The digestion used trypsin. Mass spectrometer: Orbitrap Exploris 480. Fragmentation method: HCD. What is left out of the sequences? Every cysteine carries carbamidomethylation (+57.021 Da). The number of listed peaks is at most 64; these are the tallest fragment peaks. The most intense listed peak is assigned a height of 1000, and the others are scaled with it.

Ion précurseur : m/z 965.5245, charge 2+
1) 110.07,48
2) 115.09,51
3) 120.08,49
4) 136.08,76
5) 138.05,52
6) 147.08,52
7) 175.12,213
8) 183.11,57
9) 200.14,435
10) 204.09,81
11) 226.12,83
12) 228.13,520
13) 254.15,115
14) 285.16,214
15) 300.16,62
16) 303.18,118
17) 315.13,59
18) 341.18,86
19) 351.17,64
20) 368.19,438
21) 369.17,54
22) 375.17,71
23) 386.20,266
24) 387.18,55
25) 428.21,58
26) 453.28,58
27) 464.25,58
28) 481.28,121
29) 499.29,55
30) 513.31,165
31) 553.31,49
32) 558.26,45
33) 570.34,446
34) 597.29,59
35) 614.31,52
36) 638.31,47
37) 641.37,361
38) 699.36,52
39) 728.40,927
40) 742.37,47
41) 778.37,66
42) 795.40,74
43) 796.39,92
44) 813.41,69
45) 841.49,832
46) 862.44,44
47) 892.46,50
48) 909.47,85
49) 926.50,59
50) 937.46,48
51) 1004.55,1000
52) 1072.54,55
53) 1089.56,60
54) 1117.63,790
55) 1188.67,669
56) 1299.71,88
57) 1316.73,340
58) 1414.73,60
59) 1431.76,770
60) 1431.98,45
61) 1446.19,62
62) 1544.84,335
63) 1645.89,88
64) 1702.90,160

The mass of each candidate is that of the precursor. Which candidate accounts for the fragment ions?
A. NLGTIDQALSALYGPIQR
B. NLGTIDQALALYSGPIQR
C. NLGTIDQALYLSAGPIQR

NLGTIDQALYLSAGPIQR, listed as C.

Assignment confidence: 0.99
Annotated peaks: 1004.55 (y9), 728.40 (y7), 841.49 (y8), 1117.63 (y10), 1431.76 (y13), 1188.67 (y11), 228.13 (b2), 570.34 (y5), 368.19 (b4-H2O), 200.14 (a2), 641.37 (y6), 1316.73 (y12), 1544.84 (y14), 386.20 (b4), 285.16 (b3), 175.12 (y1), 513.31 (y4), 1702.90 (y16), 481.28 (b5-H2O), 303.18 (y2), 796.39 (b8-NH3), 1299.71 (y12-NH3), 1645.89 (y15), 909.47 (b9-NH3), 226.12 (AGP internal), 136.08 (Imm-Y), 795.40 (b8-H2O), 813.41 (b8), 1089.56 (b10), 1414.73 (y13-NH3), 315.13 (DQA internal), 926.50 (b9), 597.29 (b6-NH3), 428.21 (IDQA internal), 499.29 (b5), 387.18 (GTID internal), 1072.54 (b10-NH3), 369.17 (b4-NH3), 614.31 (b6), 553.31 (y5-NH3), 742.37 (b7)